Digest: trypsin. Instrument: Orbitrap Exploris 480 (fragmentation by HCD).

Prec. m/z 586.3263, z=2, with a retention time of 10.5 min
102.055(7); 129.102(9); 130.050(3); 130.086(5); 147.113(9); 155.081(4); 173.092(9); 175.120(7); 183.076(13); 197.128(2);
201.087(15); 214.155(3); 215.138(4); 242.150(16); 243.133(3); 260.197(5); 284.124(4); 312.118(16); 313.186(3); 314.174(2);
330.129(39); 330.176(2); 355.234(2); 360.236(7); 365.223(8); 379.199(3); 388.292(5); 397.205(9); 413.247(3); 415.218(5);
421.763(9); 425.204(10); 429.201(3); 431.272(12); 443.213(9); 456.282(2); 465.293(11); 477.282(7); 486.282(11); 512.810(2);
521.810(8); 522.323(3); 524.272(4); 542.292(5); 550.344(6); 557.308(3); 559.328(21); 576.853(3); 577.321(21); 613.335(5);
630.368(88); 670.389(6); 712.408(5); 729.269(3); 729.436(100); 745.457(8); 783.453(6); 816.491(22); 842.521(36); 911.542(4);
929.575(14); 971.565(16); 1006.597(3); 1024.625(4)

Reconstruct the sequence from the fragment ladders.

In neutral form, the 2+ precursor at m/z 586.3263 has a mass of 1170.638 Da.

y series from the C-terminal end, starting value H2O + H+ (19.018):
y1 175.120: +156.102 = R
y3 360.236: +185.116 = tentatively G + K, order unknown
y4 431.272: +71.036 = A
y5 559.328: +128.056 = Q
y6 630.368: +71.040 = A
y7 729.436: +99.068 = V
y8 842.521: +113.085 = L/I
y9 971.565: +129.044 = E
Beyond the last y ion, up to the whole peptide (MH+): 200.08 = tentatively A + E, or C + P, order unknown

Here is the b series, read from the N-terminus and starting from a proton (1.007):
b2 201.087: +200.080 = tentatively A + E, or C + P, order unknown
b3 330.129: +129.042 = E
b4 443.213: +113.084 = L/I

Result: [200.080 Da]ELVAQA[185.116 Da]R, incomplete where a mass is shown. L stands for leucine or isoleucine, which have the same mass.

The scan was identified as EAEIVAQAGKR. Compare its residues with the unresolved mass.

Gap 200.080 -> EA (200.080)
Gap 185.116 -> GK (185.116)
Whole peptide: calculated 1170.636 Da, measured 1170.638.

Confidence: 0.99
Ion assignments: a1 at 102.055; a2 at 173.092; y1 at 175.120; b2-18 at 183.076; b2 at 201.087; int EI-28 at 215.138; int EI at 243.133; b3-18 at 312.118; int AEI at 314.174; b3 at 330.129; y3 at 360.236; y7^2 at 365.223; y8-17^2 at 413.247; a4 at 415.218; y8^2 at 421.763; b4-18 at 425.204; y4 at 431.272; b4 at 443.213; y9-18^2 at 477.282; y9^2 at 486.282; y10^2 at 521.810; b5-18 at 524.272; y5 at 559.328; parent-18^2 at 577.321; y6-17 at 613.335; y6 at 630.368; y7-17 at 712.408; y7 at 729.436; y8 at 842.521; y9 at 971.565
Likely interfering peptide: AGILANKDKIK, 2+, precursor 585.86. Ions: y1 at 147.113; b3 at 242.150; y2 at 260.197; b4 at 355.234; y3 at 388.292; y6 at 745.457; y7 at 816.491; y8 at 929.575